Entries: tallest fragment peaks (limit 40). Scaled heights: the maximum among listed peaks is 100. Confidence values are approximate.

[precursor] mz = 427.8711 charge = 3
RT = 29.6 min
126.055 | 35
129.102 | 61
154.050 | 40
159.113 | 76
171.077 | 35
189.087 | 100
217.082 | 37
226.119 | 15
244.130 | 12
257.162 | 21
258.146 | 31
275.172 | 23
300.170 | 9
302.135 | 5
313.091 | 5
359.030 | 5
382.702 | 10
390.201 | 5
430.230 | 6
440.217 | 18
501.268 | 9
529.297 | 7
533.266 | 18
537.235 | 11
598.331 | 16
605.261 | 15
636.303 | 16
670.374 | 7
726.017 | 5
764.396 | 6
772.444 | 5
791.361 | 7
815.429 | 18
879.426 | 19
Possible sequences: {"SESVDKVM(ox)DQK": "firm, 99%"}
Modified residues: oxidation on M8
Formula: C51H88N14O22S
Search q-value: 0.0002
Protein match: Heterogeneous nuclear ribonucleoprotein D0 (HNRNPD, Q14103)
Location: 148-158
Termini: one end was not made by the enzyme
What each peak is: 275.172 y2; 390.201 y3; 537.235 y4; 636.303 y5; 764.396 y6; 382.702 y6^2+; 879.426 y7; 440.217 y7^2+; 533.266 y9^2+; 217.082 b2; 129.102 y1-H2O; 257.162 y2-H2O; 258.146 y2-NH3; 815.429 y7-CH4SO; 501.268 y9-CH4SO^2+; 189.087 a2; 244.130 internal DK; 302.135 internal SVD; 430.230 internal SVDK

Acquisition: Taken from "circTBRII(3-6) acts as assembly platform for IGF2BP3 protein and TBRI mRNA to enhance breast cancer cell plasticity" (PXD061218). Sample origin: Homo sapiens. RNA pull-down with biotinylated probes and streptavidin beads from MDA-MB-231 lysate; on-bead trypsin digestion; nano C18 LC-MS/MS (120 min gradient) on Orbitrap Exploris 480, data-dependent top 20 HCD. Sample details: strain: MDA-MB-231; material: cell lysate; extract: RNA pull-down with biotinylated antisense probe, on-bead tryptic digest. The peptides result from digestion with trypsin. Instrument used: Orbitrap Exploris 480. Fragmentation used: HCD.